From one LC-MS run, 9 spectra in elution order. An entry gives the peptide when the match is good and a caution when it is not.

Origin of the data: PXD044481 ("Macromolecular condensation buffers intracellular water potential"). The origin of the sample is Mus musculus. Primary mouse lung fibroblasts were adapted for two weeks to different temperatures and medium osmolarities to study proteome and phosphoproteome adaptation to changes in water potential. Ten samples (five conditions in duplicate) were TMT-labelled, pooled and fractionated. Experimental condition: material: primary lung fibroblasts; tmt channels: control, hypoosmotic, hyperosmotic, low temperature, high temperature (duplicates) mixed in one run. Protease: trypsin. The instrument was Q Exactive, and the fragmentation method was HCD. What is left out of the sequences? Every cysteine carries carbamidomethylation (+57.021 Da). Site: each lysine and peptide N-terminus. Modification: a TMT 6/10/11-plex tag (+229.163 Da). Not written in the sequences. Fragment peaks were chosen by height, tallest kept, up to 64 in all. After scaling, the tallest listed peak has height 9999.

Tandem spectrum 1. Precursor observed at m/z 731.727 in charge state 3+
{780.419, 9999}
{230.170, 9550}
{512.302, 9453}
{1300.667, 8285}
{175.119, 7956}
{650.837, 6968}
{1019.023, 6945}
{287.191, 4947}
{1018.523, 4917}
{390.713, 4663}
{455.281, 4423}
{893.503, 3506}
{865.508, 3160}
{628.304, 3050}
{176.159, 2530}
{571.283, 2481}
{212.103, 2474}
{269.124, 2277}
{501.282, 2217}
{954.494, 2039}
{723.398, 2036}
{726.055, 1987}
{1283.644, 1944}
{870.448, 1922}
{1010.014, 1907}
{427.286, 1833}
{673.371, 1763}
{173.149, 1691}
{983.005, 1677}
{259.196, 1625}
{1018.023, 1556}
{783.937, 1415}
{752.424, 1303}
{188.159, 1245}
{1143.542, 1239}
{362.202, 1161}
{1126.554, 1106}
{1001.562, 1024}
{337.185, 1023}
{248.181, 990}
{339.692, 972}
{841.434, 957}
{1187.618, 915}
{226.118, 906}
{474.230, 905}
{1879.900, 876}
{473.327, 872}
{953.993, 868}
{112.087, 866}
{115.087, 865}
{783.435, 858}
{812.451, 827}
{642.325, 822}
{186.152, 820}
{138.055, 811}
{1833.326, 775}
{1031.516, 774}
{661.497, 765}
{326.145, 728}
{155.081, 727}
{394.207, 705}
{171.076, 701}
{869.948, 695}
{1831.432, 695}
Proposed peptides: {"GPAGPNGIP[Oxidation]GEKGP[Oxidation]P[Oxidation]GER": 0.75}
Assigned peaks:
112.087,Imm-R-NH3
155.081,internal GP
171.076,internal P[Oxidation]G
175.119,y1
212.103,internal PN
226.118,internal PAG
230.170,intact tag
259.196,a1
269.124,internal GPN
287.191,b1
326.145,internal GPNG
427.286,a3
455.281,b3
474.230,y4
501.282,y7^2
512.302,b4
642.325,y10-NH3^2
650.837,y10^2
723.398,b6
726.055,p-NH3^3
752.424,a7
780.419,b7
841.434,y14^2
865.508,a8
869.948,y15^2
893.503,b8
953.993,y17^2
1001.562,y7
1187.618,y9
1283.644,y10-NH3
1300.667,y10

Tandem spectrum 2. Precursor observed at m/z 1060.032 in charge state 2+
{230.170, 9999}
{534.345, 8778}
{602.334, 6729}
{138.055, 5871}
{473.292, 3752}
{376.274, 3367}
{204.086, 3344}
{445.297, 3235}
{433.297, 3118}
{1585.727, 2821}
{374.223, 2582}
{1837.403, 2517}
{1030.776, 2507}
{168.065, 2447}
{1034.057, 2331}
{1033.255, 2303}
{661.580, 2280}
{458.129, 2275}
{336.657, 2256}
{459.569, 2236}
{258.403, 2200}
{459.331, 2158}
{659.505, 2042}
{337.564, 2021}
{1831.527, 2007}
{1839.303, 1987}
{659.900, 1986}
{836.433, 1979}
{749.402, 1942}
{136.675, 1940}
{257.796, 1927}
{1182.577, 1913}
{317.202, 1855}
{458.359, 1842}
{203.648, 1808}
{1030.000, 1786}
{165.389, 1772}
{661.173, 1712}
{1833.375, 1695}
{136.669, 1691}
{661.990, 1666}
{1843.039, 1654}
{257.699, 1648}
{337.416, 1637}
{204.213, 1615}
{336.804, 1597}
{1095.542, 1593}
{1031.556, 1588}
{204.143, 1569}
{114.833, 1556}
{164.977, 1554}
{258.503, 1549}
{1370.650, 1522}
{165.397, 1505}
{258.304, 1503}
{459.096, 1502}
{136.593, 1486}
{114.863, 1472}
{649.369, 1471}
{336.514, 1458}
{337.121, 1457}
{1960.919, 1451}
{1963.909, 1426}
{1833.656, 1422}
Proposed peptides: {"SGVEFSTSGSSNTDTGK": 0.99}
Source protein: Non-selective voltage-gated ion channel VDAC2 (Vdac2, Q60930)
Protein's organism: Mus musculus
Residues the ladder does not order: G9-T13
Assigned peaks:
230.170,intact tag
317.202,b1
374.223,b2
376.274,y1
433.297,y2
445.297,a3
473.292,b3
534.345,y3
602.334,b4
649.369,y4
749.402,b5
836.433,b6
1095.542,y9
1182.577,y10
1370.650,y12
1585.727,b14

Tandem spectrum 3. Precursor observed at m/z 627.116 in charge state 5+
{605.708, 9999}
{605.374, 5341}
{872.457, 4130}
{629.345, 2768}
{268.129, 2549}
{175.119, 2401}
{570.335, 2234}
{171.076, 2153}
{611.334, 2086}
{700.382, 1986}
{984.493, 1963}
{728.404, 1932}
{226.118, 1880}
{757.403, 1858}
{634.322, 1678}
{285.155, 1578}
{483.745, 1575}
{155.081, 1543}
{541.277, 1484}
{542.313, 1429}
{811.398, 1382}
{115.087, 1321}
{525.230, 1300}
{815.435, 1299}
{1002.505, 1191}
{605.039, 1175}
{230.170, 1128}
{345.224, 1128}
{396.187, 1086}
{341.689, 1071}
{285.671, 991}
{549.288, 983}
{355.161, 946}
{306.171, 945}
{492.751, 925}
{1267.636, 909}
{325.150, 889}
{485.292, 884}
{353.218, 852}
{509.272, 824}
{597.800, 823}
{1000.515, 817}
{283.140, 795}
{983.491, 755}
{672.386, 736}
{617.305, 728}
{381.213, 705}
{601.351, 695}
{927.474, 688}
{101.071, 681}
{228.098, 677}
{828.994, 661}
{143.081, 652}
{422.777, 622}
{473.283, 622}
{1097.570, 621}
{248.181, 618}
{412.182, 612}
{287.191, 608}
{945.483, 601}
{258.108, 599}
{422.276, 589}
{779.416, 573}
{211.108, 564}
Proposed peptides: {"GPTGSAGTSGPP[Oxidation]GLAGPP[Oxidation]GSP[Oxidation]GPQGSTGPQGIR": 0.65}
Assigned peaks:
101.071,Imm-Q
143.081,internal P[Oxidation]G-CO
155.081,internal GP
171.076,internal P[Oxidation]G
175.119,y1
211.108,internal PP[Oxidation]
226.118,internal PQ
230.170,intact tag
258.108,internal P[Oxidation]GS
268.129,internal GPP[Oxidation]
283.140,internal GPQ
285.671,y5^2
287.191,b1
325.150,internal GPP[Oxidation]G
345.224,y3
355.161,internal SGPP[Oxidation]
381.213,internal PP[Oxidation]GL
396.187,internal P[Oxidation]GPQ
473.283,y4
485.292,b3
509.272,internal PP[Oxidation]GLAG
525.230,internal PP[Oxidation]GSP[Oxidation]G
542.313,b4
549.288,y11^2
570.335,y5
601.351,a5
611.334,b5-H2O
629.345,b5
634.322,y13^2
672.386,a6
700.382,b6
728.404,y7
757.403,b7
811.398,y17^2
815.435,y8
872.457,y9
927.474,b9-H2O
945.483,b9
983.491,y10-NH3
984.493,b10-H2O
1000.515,y10
1002.505,b10
1097.570,y11
1267.636,y13

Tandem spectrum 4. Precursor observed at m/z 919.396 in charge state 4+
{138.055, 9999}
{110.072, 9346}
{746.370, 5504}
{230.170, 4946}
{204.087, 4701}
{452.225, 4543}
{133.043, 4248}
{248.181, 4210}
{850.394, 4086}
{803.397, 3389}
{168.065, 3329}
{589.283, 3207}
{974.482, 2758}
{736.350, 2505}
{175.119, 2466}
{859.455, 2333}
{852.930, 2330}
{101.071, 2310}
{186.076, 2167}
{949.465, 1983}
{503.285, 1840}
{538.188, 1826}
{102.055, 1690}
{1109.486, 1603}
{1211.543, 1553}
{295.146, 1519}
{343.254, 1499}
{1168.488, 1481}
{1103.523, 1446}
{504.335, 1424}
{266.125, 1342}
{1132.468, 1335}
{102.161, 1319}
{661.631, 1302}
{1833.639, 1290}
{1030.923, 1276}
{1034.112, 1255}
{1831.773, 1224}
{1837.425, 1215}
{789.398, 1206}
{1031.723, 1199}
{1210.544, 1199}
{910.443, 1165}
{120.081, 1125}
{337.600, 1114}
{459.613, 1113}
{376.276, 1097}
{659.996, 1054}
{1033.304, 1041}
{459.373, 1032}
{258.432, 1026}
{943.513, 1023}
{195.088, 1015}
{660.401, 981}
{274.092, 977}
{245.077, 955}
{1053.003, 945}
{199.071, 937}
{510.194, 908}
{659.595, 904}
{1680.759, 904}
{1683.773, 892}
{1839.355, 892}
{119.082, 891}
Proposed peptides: {"LCQDIDECETGAHQCSEAQTCVNFHGGYR isolated at M+3": 0.95}
Source protein: EGF-containing fibulin-like extracellular matrix protein 2 (Efemp2, Q9WVJ9)
Protein's organism: Mus musculus
Residues the ladder does not order: Q3-D4, C8-Q19, G26-Y28
Assigned peaks:
101.071,Imm-Q
102.055,Imm-E
110.072,Imm-H
120.081,Imm-F
133.043,Imm-C(cam)
175.119,y1
230.170,intact tag
266.125,internal GAH
295.146,y5^2
343.254,b1
452.225,y4
503.285,b2
589.283,y5
736.350,y6
746.370,b4
850.394,y7
859.455,b5
949.465,y8
974.482,b6
1103.523,b7
1109.486,y9
1210.544,y10
1211.543,y10 13C

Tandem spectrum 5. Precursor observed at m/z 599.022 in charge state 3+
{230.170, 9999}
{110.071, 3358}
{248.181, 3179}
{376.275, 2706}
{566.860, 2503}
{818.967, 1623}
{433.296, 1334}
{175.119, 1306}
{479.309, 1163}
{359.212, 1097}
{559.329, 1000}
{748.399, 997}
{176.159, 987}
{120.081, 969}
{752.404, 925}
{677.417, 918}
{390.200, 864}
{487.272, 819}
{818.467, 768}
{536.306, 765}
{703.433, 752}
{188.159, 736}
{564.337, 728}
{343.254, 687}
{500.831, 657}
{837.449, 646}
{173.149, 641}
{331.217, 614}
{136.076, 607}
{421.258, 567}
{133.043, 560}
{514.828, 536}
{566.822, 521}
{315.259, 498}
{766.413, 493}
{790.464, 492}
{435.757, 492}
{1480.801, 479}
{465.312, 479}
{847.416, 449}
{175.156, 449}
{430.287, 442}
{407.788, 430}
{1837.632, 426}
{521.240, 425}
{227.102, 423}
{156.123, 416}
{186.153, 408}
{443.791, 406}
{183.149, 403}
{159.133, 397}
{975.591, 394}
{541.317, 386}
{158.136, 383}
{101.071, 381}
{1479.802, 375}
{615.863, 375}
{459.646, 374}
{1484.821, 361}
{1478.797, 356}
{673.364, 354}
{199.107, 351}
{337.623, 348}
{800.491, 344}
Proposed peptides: {"EQLKAW[Oxidation]MGK isolated at M+1": 0.98}
Source protein: Serpin H1 (Serpinh1, P19324)
Protein's organism: Mus musculus
Residues the ladder does not order: L3-K4
Assigned peaks:
101.071,Imm-Q
230.170,intact tag
331.217,a1
359.212,b1
376.275,y1
433.296,y2
479.309,b4^2
487.272,b2
514.828,b5^2
564.337,y3
615.863,b6^2
748.399,y4-H2O
766.413,y4
837.449,y5

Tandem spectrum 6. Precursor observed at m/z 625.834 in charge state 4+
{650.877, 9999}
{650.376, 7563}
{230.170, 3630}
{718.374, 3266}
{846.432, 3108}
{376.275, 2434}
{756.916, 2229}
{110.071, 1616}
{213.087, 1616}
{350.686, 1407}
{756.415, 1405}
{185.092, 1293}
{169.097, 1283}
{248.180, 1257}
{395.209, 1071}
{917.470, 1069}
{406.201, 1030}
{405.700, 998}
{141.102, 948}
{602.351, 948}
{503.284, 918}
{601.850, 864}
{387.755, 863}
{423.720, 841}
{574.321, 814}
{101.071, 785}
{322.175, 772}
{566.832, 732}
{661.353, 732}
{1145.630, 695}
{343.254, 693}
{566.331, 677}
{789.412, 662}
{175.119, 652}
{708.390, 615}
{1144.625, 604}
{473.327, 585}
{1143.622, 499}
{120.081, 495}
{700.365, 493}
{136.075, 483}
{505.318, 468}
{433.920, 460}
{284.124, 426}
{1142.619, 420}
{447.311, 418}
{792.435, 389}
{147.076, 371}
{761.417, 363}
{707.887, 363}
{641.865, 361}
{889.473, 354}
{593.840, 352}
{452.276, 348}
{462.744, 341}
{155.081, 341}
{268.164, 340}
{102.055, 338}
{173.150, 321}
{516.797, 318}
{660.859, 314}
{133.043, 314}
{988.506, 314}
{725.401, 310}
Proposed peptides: {"LCASGAGAAPDPAVEEIREK isolated at M+1": 0.90}
Source protein: Cytosolic Fe-S cluster assembly factor NUBP1 (Nubp1, Q9R060)
Protein's organism: Mus musculus
Residues the ladder does not order: I17-R18
Assigned peaks:
102.055,Imm-E
133.043,Imm-C(cam)
230.170,intact tag
268.164,internal PAV
284.124,internal APD
343.254,b1
376.275,y1
387.755,y4^2
433.920,y9^3
452.276,y5^2
503.284,b2
505.318,y2
516.797,y6^2
566.331,y7^2
566.832,y7^2 13C
574.321,b3
601.850,y8^2
602.351,y8^2 13C
641.865,y9-NH3^2
650.376,y9^2
650.877,y9^2 13C
661.353,b4
700.365,b5-H2O
707.887,y10^2
708.390,y10^2 13C
718.374,b5
756.415,y11^2
756.916,y11^2 13C
761.417,a6
789.412,b6
846.432,b7
889.473,a8
917.470,b8
988.506,b9

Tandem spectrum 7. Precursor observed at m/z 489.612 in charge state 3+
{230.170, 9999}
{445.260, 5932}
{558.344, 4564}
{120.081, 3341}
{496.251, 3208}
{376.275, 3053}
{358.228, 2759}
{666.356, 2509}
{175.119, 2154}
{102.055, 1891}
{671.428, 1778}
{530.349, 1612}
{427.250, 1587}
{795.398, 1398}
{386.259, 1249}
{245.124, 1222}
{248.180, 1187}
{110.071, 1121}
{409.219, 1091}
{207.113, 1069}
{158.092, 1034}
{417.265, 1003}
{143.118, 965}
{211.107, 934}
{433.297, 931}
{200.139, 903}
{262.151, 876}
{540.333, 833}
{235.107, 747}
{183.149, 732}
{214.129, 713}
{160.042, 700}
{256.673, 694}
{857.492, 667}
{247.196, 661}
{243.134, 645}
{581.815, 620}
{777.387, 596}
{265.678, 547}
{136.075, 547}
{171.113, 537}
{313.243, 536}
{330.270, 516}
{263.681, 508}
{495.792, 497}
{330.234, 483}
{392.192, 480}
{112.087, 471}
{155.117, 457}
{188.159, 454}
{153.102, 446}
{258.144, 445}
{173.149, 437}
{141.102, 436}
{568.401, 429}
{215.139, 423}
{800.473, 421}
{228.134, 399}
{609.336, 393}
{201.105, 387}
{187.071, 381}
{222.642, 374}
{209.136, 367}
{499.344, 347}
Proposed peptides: {"QSILEGLSFSR isolated at M+1": 0.99}
Source protein: Constitutive coactivator of PPAR-gamma-like protein 1 (FAM120A, Q6A0A9)
Protein's organism: Mus musculus
Residues the ladder does not order: none
Assigned peaks:
102.055,Imm-E
112.087,Imm-R-NH3
120.081,Imm-F
143.118,internal GL-CO
158.092,y1-NH3
171.113,internal GL
175.119,y1
187.071,internal EG
207.113,internal SF-CO
215.139,internal LE-CO
230.170,intact tag
235.107,internal SF
243.134,internal LE
245.124,y2-NH3
258.144,internal GLS
262.151,y2
330.234,a1
358.228,b1
392.192,y3-NH3
409.219,y3
417.265,a2
427.250,b2-H2O
445.260,b2
496.251,y4
530.349,a3
540.333,b3-H2O
558.344,b3
609.336,y5
666.356,y6
671.428,b4
777.387,y7-H2O
795.398,y7
800.473,b5
857.492,b6

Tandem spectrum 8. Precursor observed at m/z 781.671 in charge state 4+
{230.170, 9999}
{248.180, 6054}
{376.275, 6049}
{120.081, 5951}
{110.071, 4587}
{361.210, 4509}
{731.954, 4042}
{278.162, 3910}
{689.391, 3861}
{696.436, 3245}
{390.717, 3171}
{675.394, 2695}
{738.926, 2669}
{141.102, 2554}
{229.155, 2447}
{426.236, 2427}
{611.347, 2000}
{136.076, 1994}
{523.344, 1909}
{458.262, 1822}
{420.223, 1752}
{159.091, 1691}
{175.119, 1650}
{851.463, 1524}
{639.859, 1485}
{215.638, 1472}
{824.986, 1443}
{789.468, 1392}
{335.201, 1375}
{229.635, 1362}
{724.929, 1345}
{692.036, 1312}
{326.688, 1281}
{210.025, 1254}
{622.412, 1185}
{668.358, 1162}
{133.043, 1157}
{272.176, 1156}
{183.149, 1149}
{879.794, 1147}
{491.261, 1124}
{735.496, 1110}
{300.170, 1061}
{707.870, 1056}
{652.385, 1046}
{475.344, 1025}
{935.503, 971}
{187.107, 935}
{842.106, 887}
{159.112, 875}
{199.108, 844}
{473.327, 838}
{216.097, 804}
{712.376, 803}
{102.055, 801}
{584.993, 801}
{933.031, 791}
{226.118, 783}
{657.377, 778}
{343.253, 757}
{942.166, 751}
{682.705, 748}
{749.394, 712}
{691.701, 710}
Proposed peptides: {"MPPPQAFTCNTADAPSKDIFVK isolated at M+1": 0.95}
Source protein: Mitochondrial Rho GTPase 1 (Rhot1, Q8BG51)
Protein's organism: Mus musculus
Residues the ladder does not order: P3-A6, F7-T11, P15-D18
Assigned peaks:
120.081,Imm-F
133.043,Imm-C(cam)
230.170,intact tag
361.210,b1
376.275,y1
420.223,internal PPPQ
458.262,b2
475.344,y2
491.261,internal PPPQA
622.412,y3
657.377,internal PSKD
696.436,y8^2
731.954,y9^2
735.496,y4
789.468,y10^2
824.986,y11^2
851.463,b6

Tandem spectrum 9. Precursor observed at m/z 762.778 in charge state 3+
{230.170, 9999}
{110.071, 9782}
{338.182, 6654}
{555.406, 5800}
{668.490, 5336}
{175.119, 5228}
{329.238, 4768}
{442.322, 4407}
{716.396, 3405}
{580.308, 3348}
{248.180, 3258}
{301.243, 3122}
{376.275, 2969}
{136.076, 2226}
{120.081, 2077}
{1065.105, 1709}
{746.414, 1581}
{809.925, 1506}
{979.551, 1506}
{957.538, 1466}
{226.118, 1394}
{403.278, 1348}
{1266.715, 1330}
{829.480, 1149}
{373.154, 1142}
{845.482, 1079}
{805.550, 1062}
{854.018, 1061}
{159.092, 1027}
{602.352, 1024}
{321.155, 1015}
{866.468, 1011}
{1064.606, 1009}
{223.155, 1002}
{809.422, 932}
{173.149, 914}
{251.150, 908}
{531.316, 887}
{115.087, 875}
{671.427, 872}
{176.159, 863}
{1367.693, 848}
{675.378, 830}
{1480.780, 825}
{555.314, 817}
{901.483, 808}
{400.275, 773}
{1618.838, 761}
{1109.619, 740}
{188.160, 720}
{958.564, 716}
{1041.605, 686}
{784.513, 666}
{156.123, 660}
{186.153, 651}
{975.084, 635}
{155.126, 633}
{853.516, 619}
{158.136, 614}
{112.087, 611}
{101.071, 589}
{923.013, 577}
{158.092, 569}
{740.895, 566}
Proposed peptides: {"VLLLHLEEGKDLEYR isolated at M+1": 0.99}
Source protein: Unconventional myosin-Va (Myo5a, Q99104)
Protein's organism: Mus musculus
Residues the ladder does not order: G9-D11, L12-E13
Assigned peaks:
110.071,Imm-H
112.087,Imm-R-NH3
136.076,Imm-Y
158.092,y1-NH3
175.119,y1
223.155,internal LH-CO
230.170,intact tag
251.150,internal LH
301.243,a1
321.155,y2-NH3
329.238,b1
338.182,y2
403.278,b5^2
442.322,b2
555.314,y7^2
555.406,b3
580.308,y4
668.490,b4
740.895,y10^2
805.550,b5
809.422,y11^2
809.925,y11^2 13C
853.516,b11^2
854.018,b11^2 13C
1109.619,y7
1367.693,y9
1480.780,y10